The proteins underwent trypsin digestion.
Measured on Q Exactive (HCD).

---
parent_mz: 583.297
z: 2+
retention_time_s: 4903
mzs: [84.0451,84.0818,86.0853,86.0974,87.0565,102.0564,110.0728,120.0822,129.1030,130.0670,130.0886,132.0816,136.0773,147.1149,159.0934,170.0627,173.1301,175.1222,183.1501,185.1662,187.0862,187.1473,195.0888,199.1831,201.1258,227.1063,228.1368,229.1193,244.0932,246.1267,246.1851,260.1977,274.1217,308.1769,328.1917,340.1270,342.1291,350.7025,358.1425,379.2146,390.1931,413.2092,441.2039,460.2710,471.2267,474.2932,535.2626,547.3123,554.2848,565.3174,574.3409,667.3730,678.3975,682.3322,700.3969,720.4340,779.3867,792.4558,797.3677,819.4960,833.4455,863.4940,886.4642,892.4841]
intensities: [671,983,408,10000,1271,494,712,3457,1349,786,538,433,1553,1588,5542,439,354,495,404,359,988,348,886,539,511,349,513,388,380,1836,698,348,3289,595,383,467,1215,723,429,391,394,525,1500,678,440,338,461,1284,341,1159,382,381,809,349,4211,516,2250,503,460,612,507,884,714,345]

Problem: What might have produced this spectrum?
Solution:
#1 SWIPFMQEK - almost certain, 98%

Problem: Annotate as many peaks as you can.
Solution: imm. E-H2O = 84.0451, imm. K-NH3 = 84.0818, imm. L/I = 86.0974, imm. E = 102.0564, imm. F = 120.0822, y1-H2O+ = 129.1030, y1-NH3+ = 130.0886, y1+ = 147.1149, imm. W = 159.0934, a2+ = 246.1267, b2+ = 274.1217, y6++ = 390.1931, y4+ = 535.2626, y5+ = 682.3322, y6+ = 779.3867

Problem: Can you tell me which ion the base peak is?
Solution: That peak, m/z 86.0974, is imm. L/I: the immonium ion of leucine or isoleucine.

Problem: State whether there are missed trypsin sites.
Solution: No missed cleavages.

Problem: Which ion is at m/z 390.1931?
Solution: The peak at m/z 390.1931 is assigned to y6++, which represents the last 6 residues (PFMQEK), charge 2+.

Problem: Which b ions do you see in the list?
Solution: b2.